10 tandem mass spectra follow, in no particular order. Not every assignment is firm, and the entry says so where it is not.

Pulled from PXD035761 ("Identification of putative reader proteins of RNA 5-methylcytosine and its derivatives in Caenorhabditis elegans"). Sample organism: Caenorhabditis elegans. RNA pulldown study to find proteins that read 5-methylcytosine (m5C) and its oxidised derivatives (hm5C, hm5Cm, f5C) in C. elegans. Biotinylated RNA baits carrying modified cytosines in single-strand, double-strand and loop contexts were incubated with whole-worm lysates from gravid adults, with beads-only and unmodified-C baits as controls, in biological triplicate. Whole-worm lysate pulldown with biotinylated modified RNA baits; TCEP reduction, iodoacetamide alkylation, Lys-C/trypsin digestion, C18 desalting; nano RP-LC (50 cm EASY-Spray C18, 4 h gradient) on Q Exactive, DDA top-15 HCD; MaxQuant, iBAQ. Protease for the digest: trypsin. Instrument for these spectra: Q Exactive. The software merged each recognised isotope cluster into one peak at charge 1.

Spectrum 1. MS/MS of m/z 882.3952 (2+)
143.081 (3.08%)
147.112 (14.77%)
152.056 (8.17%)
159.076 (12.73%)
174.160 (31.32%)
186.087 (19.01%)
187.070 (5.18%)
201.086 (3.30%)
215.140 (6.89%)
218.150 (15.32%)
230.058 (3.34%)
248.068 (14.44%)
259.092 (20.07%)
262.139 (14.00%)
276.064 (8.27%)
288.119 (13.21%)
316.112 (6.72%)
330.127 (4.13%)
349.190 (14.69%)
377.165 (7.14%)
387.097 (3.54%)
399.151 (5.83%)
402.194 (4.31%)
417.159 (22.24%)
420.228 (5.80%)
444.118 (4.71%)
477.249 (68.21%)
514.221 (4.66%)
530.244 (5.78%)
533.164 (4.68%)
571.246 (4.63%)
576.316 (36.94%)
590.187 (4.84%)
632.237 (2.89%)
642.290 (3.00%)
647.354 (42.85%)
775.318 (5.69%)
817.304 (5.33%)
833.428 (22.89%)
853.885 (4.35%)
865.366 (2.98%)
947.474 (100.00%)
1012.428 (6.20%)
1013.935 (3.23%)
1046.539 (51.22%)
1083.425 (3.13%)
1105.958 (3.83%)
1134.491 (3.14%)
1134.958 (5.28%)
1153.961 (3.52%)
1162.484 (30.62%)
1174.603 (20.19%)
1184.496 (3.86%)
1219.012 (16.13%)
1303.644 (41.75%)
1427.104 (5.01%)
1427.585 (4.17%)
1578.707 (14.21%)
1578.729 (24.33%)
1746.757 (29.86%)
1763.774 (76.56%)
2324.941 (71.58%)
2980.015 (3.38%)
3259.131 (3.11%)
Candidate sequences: {"GQN(deam)C(cam)EQVNWAVGAMAK": "secure"}
Chemical formula: C73H114N22O25S2; Precursor error: -0.5 ppm; Explained intensity: 58%
Peak identities:
y1	147.112
b2	186.087
y2	218.150
internal N(deam)C(cam)-CO	248.068
internal N(deam)C(cam)	276.064
y3	349.190
y4	420.228
b4-NH3	444.118
y5	477.249
internal QN(deam)C(cam)E	533.164
y6	576.316
b5	590.187
y7	647.354
y8	833.428
y15^2	853.885
y9	947.474
y10	1046.539
y11	1174.603
y12	1303.644
y14	1578.707
precursor	1763.774

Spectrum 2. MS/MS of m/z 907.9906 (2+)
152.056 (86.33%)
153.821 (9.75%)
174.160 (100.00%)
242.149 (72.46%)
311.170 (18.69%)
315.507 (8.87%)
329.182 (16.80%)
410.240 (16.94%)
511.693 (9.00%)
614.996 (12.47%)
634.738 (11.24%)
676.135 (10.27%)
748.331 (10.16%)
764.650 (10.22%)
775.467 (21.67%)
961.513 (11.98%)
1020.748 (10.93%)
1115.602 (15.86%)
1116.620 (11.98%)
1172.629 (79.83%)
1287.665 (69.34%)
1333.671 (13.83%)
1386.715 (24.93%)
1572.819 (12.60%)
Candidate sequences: {"IQSVVDGPENPSIFLAK with an M+1 precursor": "probable"}
Chemical formula: C82H132N20O26; Explained intensity: 52%
Peak identities:
b2	242.149
b3-H2O	311.170
b3	329.182
b4-H2O	410.240
y7	775.467
y10	1115.602
y11	1172.629
y12	1287.665
y13	1386.715
y15	1572.819

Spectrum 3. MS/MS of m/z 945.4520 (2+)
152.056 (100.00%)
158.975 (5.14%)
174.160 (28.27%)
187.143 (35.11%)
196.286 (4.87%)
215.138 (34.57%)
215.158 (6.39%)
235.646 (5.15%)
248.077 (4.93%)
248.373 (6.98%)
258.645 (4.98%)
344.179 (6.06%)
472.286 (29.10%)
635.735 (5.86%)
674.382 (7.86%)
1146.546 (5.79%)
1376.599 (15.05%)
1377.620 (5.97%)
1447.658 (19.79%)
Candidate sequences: {"TIEVADDEDEVTTPSRL": "probable"}
Chemical formula: C78H128N20O34; Precursor error: -0.4 ppm; Explained intensity: 46%
Peak identities:
a2	187.143
b2	215.138
b3	344.179
y4	472.286
y6	674.382
y10	1146.546
y12	1376.599
y13	1447.658

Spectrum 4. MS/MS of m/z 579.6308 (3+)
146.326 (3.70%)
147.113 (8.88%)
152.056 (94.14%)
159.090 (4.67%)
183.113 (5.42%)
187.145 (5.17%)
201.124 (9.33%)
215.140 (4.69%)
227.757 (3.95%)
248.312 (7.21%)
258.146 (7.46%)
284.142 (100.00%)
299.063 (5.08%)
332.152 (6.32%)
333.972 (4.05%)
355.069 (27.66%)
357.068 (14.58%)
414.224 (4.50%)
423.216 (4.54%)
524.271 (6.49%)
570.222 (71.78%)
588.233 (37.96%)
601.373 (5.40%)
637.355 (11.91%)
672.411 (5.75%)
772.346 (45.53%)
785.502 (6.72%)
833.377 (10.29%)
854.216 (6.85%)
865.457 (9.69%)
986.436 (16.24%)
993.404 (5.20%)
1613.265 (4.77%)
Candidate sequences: {"EREELDVDILTFEK with an M+1 precursor": "secure"}
Chemical formula: C76H122N18O28; Explained intensity: 19%
Peak identities:
y1	147.113
y2-H2O	258.146
y4	524.271
y5	637.355
b6	772.346
y7	865.457
b8	986.436

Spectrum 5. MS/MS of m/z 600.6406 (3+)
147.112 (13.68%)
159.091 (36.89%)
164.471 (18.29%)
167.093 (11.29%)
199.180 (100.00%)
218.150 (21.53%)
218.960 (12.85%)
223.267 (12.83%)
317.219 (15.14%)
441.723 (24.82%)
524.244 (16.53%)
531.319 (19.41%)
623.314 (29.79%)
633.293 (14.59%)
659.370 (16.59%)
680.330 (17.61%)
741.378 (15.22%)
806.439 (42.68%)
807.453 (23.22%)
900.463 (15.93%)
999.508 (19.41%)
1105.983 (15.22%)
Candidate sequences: {"LSH(cam)EVGWQFQDVVAK": "uncertain", "(cam)-LSHEVGWQFQDVVAK": "outside chance", "LSHE(cam)VGWQFQDVVAK": "outside chance"}
These differ only in where the modification sits.
Peak identities (first sequence):
y1	147.112
immonium W	159.091
y2	218.150
y3	317.219
b4	524.244
y5	531.319
b5	623.314
y6	659.370
b6	680.330
y7	806.439

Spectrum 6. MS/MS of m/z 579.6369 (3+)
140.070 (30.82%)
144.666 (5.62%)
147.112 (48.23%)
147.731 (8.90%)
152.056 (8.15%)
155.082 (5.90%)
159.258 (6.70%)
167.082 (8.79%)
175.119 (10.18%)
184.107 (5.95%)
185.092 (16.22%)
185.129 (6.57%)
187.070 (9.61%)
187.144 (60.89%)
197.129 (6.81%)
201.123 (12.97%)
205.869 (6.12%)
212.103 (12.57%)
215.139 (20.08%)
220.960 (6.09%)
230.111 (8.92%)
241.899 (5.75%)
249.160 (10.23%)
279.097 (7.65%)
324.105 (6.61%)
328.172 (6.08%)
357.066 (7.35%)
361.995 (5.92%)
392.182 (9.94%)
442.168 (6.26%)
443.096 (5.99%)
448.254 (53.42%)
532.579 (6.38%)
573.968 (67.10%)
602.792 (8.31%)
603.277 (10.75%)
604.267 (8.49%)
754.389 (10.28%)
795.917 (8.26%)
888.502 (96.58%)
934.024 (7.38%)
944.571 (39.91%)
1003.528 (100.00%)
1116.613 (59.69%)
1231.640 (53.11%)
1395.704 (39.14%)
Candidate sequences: {"QTLYDLN(deam)GNRIPGFK": "secure"}
Chemical formula: C78H121N21O24; Precursor error: -0.3 ppm; Explained intensity: 61%
Peak identities:
y1	147.112
internal PG	155.082
internal TL-CO	187.144
internal TL-H2O	197.129
b2-H2O	212.103
internal TL	215.139
b2	230.111
internal YD	279.097
internal GNR	328.172
internal LYD	392.182
y4	448.254
b5-H2O	603.277
y13^2	754.389
y14-H2O^2	795.917
y8	888.502
y9	1003.528
y10	1116.613
y11	1231.640

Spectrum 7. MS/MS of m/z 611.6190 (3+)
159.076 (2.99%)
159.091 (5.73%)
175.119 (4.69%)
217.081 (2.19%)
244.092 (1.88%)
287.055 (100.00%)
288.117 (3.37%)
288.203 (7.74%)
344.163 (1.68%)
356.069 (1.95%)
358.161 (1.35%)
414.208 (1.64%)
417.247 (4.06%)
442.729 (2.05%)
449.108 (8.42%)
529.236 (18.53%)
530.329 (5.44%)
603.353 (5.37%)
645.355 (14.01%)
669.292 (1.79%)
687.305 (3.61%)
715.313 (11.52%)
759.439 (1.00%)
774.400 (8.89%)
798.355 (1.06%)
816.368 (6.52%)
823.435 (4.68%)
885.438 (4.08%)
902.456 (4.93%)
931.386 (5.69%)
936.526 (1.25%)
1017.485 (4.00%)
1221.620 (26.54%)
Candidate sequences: {"REGADWTDQQ(deam)DLELR": "secure"}
Chemical formula: C76H117N23O30; Precursor error: +0.8 ppm; Explained intensity: 42%
Peak identities:
immonium W	159.091
y1	175.119
internal TD	217.081
internal DQ	244.092
y2	288.203
b6^2	358.161
b4	414.208
y3	417.247
y7-H2O^2	442.729
b5	529.236
y4	530.329
y5	645.355
b6	715.313
y6	774.400
b7-H2O	798.355
b7	816.368
y7-NH3	885.438
y7	902.456
b8	931.386
y8	1017.485

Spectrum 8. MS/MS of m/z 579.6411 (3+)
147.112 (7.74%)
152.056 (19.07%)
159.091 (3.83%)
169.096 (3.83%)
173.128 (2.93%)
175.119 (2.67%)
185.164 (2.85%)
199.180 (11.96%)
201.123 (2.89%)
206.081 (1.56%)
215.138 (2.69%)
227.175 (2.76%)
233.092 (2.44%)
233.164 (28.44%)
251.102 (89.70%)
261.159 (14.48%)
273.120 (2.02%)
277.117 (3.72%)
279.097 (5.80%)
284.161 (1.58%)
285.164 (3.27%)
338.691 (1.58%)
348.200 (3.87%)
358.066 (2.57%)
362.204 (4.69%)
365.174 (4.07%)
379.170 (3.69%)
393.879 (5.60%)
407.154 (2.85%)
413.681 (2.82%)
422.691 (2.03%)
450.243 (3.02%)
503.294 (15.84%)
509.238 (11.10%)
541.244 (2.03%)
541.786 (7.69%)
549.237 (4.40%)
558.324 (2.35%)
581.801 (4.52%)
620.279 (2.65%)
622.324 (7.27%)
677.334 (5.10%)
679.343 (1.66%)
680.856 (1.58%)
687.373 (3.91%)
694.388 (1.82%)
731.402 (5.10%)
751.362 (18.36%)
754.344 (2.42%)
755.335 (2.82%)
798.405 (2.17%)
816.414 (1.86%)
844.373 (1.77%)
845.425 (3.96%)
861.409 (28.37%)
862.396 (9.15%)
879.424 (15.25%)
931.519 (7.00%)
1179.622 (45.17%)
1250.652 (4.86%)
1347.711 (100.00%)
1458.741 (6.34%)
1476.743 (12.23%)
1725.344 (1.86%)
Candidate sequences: {"IFEPAPPNRPN(deam)GAISR": "favoured", "IFEPAPPN(deam)RPNGAISR": "outside chance"}
These differ only in where the modification sits.
Peak identities (first sequence):
internal PA	169.096
internal IS-CO	173.128
y1	175.119
internal IS	201.123
a2	233.164
b2	261.159
internal FE	277.117
a3	362.204
y5	503.294
y10^2	541.786
y11-NH3^2	581.801
internal PPNRPN(deam)	677.334
y11	1179.622
y12	1250.652
y13	1347.711
b14-NH3	1458.741
y14	1476.743

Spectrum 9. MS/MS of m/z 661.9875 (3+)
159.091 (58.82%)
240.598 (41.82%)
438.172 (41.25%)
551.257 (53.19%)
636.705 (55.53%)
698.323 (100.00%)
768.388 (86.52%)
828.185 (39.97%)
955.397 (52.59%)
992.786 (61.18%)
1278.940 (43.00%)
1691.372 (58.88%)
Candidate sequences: {"NHADLFPC(cam)FINYLGSSK with an M+1 precursor": "probable"}
Chemical formula: C90H131N23O26S; Explained intensity: 41%
Peak identities:
b4	438.172
b5	551.257
b6	698.323
y7	768.388

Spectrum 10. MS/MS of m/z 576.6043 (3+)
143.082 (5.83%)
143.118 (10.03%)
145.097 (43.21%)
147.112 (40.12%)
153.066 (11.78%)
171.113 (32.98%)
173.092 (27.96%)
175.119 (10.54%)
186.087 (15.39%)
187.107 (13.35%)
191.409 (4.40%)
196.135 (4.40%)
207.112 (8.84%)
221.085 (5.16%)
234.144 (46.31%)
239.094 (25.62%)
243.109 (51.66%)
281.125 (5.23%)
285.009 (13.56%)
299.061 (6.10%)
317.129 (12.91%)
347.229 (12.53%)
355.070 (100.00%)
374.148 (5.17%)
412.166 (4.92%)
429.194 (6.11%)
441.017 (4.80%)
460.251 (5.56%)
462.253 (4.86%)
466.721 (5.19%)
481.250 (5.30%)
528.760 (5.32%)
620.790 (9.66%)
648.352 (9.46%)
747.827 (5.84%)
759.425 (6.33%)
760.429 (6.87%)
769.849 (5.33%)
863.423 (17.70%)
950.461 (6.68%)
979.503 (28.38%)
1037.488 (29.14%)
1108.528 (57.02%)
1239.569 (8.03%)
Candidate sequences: {"IGGQMMASSHTYDLSK with an M+2 precursor": "secure"}
Chemical formula: C72H116N20O25S2; Explained intensity: 46%
Peak identities:
a2	143.118
y1	147.112
b2	171.113
y2	234.144
internal GGQ	243.109
internal GQM	317.129
y3	347.229
internal GGQM	374.148
y4	462.253
y8-H2O^2	466.721
y7	863.423
y8	950.461
y9	1037.488
y10	1108.528
y11	1239.569